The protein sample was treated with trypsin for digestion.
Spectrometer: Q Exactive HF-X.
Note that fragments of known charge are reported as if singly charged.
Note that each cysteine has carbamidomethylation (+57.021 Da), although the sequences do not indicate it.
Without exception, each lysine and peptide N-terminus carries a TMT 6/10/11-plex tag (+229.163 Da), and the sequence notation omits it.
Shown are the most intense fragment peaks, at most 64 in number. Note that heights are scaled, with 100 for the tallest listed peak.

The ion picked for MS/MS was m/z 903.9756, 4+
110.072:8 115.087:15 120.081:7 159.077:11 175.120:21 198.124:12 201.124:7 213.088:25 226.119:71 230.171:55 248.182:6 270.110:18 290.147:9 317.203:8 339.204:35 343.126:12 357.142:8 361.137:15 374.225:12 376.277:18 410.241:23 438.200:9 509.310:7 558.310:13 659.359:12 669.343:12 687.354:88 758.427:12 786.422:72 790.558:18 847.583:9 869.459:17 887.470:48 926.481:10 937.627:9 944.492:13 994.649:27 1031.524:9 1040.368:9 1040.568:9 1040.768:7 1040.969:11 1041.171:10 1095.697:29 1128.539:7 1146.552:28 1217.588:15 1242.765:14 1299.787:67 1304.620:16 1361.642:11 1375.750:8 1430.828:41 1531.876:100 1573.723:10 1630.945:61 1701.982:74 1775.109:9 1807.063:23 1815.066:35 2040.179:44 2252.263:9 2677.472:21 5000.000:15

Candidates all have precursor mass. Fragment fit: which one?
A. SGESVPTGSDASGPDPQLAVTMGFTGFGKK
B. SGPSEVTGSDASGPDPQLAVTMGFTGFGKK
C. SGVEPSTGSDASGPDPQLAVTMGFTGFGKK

SGPSEVTGSDASGPDPQLAVTMGFTGFGKK, labeled B.

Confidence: very strong
Annotated peaks: 376.28 y1; 790.56 y3; 937.63 y4; 994.65 y5; 1095.70 y6; 1242.77 y7; 1299.79 y8; 1430.83 y9; 1531.88 y10; 1630.95 y11; 1701.98 y12; 1815.07 y13; 2040.18 y15; 2252.26 y17; 317.20 b1; 374.23 b2; 558.31 b4; 687.35 b5; 786.42 b6; 887.47 b7; 944.49 b8; 1031.52 b9; 1146.55 b10; 1217.59 b11; 1304.62 b12; 1361.64 b13; 1573.72 b15; 669.34 b5-H2O; 869.46 b7-H2O; 926.48 b8-H2O; 1128.54 b10-H2O; 659.36 a5; 758.43 a6; 159.08 int. TG; 198.12 int. PQ-CO; 201.12 int. VT; 213.09 int. PD; 226.12 int. PQ; 270.11 int. GPD; 339.20 int. PQL; 357.14 int. SGPD; 361.14 int. TGSD; 410.24 int. PQLA; 438.20 int. PDPQ; 509.31 int. PQLAV; 120.08 F immonium; 230.17 cleaved tag